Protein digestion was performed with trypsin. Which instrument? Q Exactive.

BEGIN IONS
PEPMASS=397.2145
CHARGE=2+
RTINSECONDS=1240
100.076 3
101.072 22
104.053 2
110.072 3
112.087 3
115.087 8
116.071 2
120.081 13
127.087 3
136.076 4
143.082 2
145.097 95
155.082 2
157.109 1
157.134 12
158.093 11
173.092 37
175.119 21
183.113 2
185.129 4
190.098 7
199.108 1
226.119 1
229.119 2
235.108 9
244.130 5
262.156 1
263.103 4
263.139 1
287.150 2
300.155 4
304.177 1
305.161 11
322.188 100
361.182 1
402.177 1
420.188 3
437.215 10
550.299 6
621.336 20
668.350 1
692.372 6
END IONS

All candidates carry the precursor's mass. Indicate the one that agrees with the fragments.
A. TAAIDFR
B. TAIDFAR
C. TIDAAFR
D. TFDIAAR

A = TAAIDFR.

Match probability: 0.99
Annotated peaks: 112.087 Imm-R-NH3, 115.087 int(AA-CO), 120.081 Imm-F, 143.082 int(AA), 145.097 a2, 155.082 b2-H2O, 157.109 y1-H2O, 157.134 int(AI-CO), 158.093 y1-NH3, 173.092 b2, 175.119 y1, 185.129 int(AI), 226.119 b3-H2O, 229.119 int(ID), 235.108 int(DF-CO), 244.130 b3, 263.103 int(DF), 300.155 int(AID), 304.177 y2-H2O, 305.161 y2-NH3, 322.188 y2, 420.188 y3-NH3, 437.215 y3, 550.299 y4, 621.336 y5, 692.372 y6